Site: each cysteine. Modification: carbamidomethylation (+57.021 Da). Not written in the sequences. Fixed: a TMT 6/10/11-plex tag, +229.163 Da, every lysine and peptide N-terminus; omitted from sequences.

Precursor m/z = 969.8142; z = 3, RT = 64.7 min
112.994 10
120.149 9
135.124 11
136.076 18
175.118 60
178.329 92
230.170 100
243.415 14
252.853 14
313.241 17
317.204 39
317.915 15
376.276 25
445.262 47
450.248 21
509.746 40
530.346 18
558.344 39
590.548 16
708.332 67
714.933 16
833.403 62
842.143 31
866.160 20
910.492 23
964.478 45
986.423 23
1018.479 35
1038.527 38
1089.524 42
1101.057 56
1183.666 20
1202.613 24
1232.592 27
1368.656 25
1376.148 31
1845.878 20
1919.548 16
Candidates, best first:
  SQICDNAALYAQKYDEEFQR (prob. 99%)
PTMs: only the fixed ones
Calculated mass: 2906.4275 Da
Precursor mass error: -2.3 ppm
Matched intensity: 48%
Backbone bonds with an ion: 11 of 19
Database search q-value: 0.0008
Organism: Homo sapiens
Neutral mass: 2906.421 Da
Explained peaks: 175.118 -> y1 +R | 450.248 -> y3 +FQ | 708.332 -> y5 +EE | 986.423 -> y7 +YD | 317.204 -> b1 +S | 445.262 -> b2 +Q | 558.344 -> b3 +I | 833.403 -> b5 +CD | 1018.479 -> b7 +NA | 1089.524 -> b8 +A | 1202.613 -> b9 +L | 530.346 -> a3 | 136.076 -> imm Y | 230.170 -> whole tag

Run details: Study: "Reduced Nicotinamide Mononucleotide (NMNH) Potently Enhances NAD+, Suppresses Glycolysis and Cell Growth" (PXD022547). Sample: Homo sapiens. Sample details: material: cultured cells. Proteolytic enzyme: trypsin. These are HCD spectra acquired on Orbitrap Fusion Lumos.